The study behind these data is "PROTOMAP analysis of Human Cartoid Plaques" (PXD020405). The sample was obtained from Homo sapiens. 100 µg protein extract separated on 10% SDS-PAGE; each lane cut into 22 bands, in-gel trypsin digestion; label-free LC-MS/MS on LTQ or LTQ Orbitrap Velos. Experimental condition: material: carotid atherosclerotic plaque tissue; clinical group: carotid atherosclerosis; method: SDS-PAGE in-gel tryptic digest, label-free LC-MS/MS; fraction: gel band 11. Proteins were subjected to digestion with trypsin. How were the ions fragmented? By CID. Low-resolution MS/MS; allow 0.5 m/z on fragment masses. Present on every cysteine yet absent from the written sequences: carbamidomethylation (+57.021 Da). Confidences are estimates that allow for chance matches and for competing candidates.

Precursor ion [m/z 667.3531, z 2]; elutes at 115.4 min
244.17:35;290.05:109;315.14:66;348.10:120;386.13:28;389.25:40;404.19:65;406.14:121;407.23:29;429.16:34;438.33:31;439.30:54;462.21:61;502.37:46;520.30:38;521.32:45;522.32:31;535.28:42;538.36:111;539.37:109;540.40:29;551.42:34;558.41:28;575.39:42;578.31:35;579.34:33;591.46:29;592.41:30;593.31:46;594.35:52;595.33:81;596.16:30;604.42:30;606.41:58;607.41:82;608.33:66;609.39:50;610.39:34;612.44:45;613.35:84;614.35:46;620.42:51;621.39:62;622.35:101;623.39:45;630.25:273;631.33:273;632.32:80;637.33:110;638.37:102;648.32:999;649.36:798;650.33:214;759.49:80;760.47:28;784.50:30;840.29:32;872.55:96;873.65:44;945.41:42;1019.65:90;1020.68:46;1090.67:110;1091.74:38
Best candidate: NEAFLQELELK
Estimated confidence: good
Mods: none | Precursor error: -0.7 ppm | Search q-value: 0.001 | Protein match: CCN family member 3 (CCN3, P48745) | Cleavage: one end was not made by the enzyme
Peak identities:
631.33  y5
1090.67  y9
872.55  y7
1019.65  y8
613.35  y5-H2O
759.49  y6
632.32  y5 M+1
315.14  b3
462.21  b4
1020.68  y8 M+1
502.37  y4
873.65  y7 M+1
575.39  b5
389.25  y3
1091.74  y9 M+1
244.17  b2
760.47  y6 M+1